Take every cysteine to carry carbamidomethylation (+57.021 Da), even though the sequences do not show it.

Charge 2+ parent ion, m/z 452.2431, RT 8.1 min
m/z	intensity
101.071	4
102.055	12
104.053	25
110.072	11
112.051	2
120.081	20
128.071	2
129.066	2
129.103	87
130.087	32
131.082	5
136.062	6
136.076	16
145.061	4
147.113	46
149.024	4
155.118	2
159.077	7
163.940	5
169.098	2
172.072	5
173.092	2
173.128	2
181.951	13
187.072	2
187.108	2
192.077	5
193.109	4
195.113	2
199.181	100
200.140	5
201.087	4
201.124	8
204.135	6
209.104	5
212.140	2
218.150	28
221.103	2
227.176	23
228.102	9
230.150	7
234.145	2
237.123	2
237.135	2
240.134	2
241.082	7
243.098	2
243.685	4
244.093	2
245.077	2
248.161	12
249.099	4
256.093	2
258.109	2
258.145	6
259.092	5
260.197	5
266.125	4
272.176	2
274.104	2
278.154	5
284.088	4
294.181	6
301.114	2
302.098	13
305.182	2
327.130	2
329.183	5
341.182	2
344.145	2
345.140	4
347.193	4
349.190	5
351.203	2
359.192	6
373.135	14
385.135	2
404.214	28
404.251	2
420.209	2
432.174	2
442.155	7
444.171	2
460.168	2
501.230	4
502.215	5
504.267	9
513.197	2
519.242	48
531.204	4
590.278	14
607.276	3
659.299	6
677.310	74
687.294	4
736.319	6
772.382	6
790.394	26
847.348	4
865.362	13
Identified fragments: 147.113 (y1 +K) | 248.161 (y2 +T) | 677.310 (y6) | 790.394 (y7 +L) | 227.176 (b2 +IL) | 129.103 (y1-H2O) | 130.087 (y1-NH3) | 230.150 (y2-H2O) | 359.192 (y3-H2O) | 659.299 (y6-H2O) | 772.382 (y7-H2O) | 199.181 (a2) | 301.114 (int GNE) | 373.135 (int NEE) | 102.055 (Imm-E)
Leading candidate: ILGNEETK (near certain)
Modified residues: none; Mass error: +0.8 ppm; Share of listed intensity explained: 48%; Bonds covered: 4 of 7; Protein: DnaJ homolog subfamily C member 24 (Dnajc24, Q91ZF0); Taxon: Mus musculus; Residues the ladder does not order: G3-E6

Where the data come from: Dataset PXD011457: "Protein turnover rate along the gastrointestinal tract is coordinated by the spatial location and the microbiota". Species: Mus musculus. Sample details: fraction: SAX fraction pH 3. Digestion enzyme: trypsin. Acquired with HCD fragmentation.